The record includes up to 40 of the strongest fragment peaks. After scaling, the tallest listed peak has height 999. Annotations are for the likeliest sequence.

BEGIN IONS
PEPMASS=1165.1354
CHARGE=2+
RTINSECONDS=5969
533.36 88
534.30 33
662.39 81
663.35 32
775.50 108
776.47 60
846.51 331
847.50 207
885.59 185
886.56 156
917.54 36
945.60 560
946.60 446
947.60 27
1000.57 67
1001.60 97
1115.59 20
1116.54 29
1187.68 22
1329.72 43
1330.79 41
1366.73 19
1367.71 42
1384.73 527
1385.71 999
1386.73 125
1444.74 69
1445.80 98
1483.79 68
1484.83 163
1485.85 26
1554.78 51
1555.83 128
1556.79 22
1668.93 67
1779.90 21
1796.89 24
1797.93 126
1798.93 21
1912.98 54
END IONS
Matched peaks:
- 533.36: b2
- 534.30: b2 13C
- 662.39: b3
- 663.35: b3 13C
- 775.50: b4
- 776.47: b4 13C
- 846.51: b5
- 847.50: b5 13C
- 885.59: y9
- 917.54: a6
- 945.60: b6
- 1000.57: y10
- 1329.72: b10
- 1330.79: b10 13C
- 1366.73: y14-H2O
- 1367.71: y14-NH3
- 1384.73: y14
- 1444.74: b11
- 1554.78: y16
- 1668.93: b14-NH3
- 1779.90: y18-NH3
- 1796.89: y18
Proposed peptide: (tmtpro)-LDELAVPTADDGLAGLLADR (prob. 90%)
Elemental formula: C95[13C]7H170N24[15N]2O35
Theoretical neutral mass: 2328.2497 Da
Error: +2.8 ppm
Matched intensity: 51%
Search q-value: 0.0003
Organism: Streptomyces formicae

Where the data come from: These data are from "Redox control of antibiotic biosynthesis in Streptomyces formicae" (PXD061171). Derived from Streptomyces formicae. The sample: material: whole-cell biomass; medium: SFM agar; time: 5 days growth. Digestion enzyme: trypsin. For these measurements the instrument was Orbitrap Eclipse and fragmentation was done by CID. The fragment scans are low resolution (about ±0.5 m/z).